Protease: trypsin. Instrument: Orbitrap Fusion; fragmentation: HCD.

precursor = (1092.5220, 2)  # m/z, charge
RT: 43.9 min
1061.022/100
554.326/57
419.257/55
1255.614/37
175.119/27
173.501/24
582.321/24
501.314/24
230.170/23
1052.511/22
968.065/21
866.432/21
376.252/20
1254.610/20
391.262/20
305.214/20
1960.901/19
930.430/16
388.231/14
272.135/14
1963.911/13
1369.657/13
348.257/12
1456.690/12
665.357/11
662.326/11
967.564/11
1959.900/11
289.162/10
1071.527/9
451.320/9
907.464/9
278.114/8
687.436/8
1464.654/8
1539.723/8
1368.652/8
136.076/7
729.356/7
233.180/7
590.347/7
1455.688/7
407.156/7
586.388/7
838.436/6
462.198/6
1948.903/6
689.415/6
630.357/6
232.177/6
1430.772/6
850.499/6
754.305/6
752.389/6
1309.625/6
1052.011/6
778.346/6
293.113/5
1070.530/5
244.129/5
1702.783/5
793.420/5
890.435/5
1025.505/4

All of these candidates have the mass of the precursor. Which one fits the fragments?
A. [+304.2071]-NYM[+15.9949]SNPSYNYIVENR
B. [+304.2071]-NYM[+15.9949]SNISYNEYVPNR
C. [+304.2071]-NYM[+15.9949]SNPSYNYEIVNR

C, peptide [+304.2071]-NYM[+15.9949]SNPSYNYEIVNR.

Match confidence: secure, 99%
Ion assignments:
- 175.119: y1 +R
- 289.162: y2 +N
- 388.231: y3 +V
- 501.314: y4 +I
- 630.357: y5 +E
- 793.420: y6 +Y
- 907.464: y7 +N
- 1070.530: y8 +Y
- 1254.610: y10 +PS
- 1368.652: y11 +N
- 1455.688: y12 +S
- 419.257: b1 +[+304.2071]-N
- 582.321: b2 +Y
- 729.356: b3 +M[+15.9949]
- 930.430: b5 +SN
- 272.135: y2-NH3
- 890.435: y7-NH3
- 1052.511: y8-H2O
- 665.357: b3-CH4SO
- 752.389: b4-CH4SO
- 866.432: b5-CH4SO
- 391.262: a1
- 554.326: a2
- 407.156: int. NYE
- 462.198: int. NPSY
- 754.305: int. PSYNYE
- 136.076: imm Y
- 305.214: cleaved tag
- 1456.690: y12 13C